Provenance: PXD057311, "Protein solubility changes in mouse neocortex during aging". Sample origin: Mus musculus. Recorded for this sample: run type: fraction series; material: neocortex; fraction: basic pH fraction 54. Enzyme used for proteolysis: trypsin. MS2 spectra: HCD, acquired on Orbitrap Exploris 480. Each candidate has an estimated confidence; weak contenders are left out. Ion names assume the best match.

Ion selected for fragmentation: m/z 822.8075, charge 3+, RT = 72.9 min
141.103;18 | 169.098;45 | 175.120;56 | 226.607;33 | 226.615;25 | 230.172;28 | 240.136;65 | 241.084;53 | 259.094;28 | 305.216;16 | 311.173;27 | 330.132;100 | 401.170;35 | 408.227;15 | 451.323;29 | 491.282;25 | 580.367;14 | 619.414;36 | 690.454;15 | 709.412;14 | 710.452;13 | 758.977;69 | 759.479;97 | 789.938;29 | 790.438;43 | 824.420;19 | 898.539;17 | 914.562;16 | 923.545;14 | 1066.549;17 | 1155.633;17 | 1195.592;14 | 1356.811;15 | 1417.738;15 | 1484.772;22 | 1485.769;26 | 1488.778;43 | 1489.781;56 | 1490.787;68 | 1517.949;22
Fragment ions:
451.32,y1 +K[+304.2071]
619.41,y3 +PA
690.45,y4 +A
710.45,y8(2+)
758.98,y9(2+) +P
259.09,b2 +[+42.0106]-SE
330.13,b3 +A
401.17,b4 +A
241.08,b2-H2O
240.14,int. AAP
311.17,int. AAPA
408.23,int. PAAPA
898.54,int. PPAEK[+304.2071]A
305.22,whole tag
759.48,y9(2+) isotope
First choice: [+42.0106]-SEAAPAAPAAAPPAEK[+304.2071]APAK[+304.2071]
Estimated confidence: 0.90
Competing matches: none
Chemical formula: C98[13C]14H182N24[15N]4O33; Calculated monoisotopic mass: 2465.3775 Da; Bonds covered: 8 of 19; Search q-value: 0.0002; Protein match: Histone H1.2 (H1-2, P15864); Organism: Mus musculus; Observed mass: 2465.401 Da; Residues whose order the peaks leave open: S1-E2, P5-A11, P13-K16, P18-A19
Probably co-isolated: [+304.2071]-ADTMTLEEK[+304.2071] (2+), giving b2 491.28, y2 580.37, y3 709.41, b5 824.42, y5 923.55, b7 1066.55, y7 1155.63, b8 1195.59